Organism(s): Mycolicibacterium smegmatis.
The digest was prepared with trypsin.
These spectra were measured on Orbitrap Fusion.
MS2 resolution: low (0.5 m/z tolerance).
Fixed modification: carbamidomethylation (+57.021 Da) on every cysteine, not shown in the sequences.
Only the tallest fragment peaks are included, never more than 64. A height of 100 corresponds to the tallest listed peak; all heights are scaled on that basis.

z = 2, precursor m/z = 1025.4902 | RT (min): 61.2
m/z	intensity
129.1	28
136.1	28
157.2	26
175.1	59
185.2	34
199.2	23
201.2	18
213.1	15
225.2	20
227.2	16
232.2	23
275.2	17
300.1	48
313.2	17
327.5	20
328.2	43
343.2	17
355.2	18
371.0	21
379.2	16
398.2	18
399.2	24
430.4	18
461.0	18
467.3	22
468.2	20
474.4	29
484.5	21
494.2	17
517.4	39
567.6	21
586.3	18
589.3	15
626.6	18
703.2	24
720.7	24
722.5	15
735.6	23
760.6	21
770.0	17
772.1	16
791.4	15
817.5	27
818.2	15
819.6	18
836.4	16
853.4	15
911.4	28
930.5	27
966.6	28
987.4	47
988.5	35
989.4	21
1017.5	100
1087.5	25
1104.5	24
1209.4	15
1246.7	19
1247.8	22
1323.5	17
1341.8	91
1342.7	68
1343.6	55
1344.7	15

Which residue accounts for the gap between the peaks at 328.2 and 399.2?
The two peaks differ by 71.0; this matches alanine (A), residue mass 71.0.

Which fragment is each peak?
y1-H2O = 129.1, a2 = 185.2, b2 = 213.1, y2 = 275.2, a3 = 300.1, b3 = 328.2, b4 = 399.2, a5 = 484.5, b5-H2O = 494.2, y5 = 735.6, y12^2 = 770.0, y7 = 966.6, y10 = 1323.5

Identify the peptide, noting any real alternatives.
VLDALQSDELCACNWKK (firm, 99%)

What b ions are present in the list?
b2, b3 and b4.

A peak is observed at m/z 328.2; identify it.
Identity of m/z 328.2: b3 - the first 3 residues (VLD), charge 1+.

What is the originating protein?
Alkyl hydroperoxide reductase C (MSMEG_4891, A0R1V9), residues 164 to 180.

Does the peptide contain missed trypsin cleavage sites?
Yes: after K16 (1 in all).